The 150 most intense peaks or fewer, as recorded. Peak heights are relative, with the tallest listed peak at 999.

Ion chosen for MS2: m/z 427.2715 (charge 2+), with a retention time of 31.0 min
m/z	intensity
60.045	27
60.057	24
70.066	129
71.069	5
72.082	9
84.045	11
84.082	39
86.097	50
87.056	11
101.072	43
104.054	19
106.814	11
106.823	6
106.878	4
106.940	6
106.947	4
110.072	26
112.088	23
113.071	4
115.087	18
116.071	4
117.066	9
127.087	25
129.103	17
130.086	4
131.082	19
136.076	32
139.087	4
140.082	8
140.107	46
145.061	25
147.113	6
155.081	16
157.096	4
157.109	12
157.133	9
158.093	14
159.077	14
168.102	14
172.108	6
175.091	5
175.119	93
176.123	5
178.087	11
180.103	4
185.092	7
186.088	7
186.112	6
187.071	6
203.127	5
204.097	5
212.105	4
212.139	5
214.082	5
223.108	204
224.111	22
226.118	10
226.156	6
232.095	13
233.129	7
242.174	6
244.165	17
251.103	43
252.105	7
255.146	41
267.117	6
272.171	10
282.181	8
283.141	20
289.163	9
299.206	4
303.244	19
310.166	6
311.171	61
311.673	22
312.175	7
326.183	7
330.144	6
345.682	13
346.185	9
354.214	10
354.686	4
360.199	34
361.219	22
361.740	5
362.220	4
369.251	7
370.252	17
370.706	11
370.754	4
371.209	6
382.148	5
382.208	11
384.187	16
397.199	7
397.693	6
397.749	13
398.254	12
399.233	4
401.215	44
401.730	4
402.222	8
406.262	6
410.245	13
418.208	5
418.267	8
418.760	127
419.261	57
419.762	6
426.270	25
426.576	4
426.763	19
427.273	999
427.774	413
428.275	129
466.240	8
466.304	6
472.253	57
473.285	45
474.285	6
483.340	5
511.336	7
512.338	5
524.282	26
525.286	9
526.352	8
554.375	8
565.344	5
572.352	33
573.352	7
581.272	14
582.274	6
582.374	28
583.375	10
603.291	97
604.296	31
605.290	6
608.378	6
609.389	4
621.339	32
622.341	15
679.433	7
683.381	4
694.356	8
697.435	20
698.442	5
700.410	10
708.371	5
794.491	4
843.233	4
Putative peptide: RGK[Propionyl]LAPR
Conf.: possible
Alternative assignments: RGAALLPR, unlikely
The evidence is split between these peptides.
Observed mass: 852.528 Da
Marked peaks under the best match: 70.066 (immonium P), 71.069 (immonium P iso1), 86.097 (immonium L/I), 112.088 (immonium R-17), 157.109 (y1-18), 158.093 (y1-17), 175.119 (y1), 176.123 (y1 iso1), 255.146 (y2-17), 272.171 (y2), 282.181 (internal LAP), 326.183 (y3-17), 369.251 (internal K[Propionyl]LA), 370.252 (a3), 418.267 (precursor-18^2+), 418.760 (precursor-17^2+), 419.261 (precursor-17^2+ iso1), 419.762 (precursor-17^2+ iso2), 426.270 (internal GK[Propionyl]LA), 427.273 (precursor^2+), 427.774 (precursor^2+ iso1), 428.275 (precursor^2+ iso2), 466.304 (internal K[Propionyl]LAP), 483.340 (a4), 511.336 (b4), 512.338 (b4 iso1), 554.375 (a5), 565.344 (b5-17), 582.374 (b5), 583.375 (b5 iso1), 679.433 (b6), 697.435 (y6), 698.442 (y6 iso1)

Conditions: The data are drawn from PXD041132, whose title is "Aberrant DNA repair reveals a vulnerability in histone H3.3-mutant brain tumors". Source species: Homo sapiens. The protease here was trypsin. Spectra were recorded on Q Exactive HF using HCD fragmentation.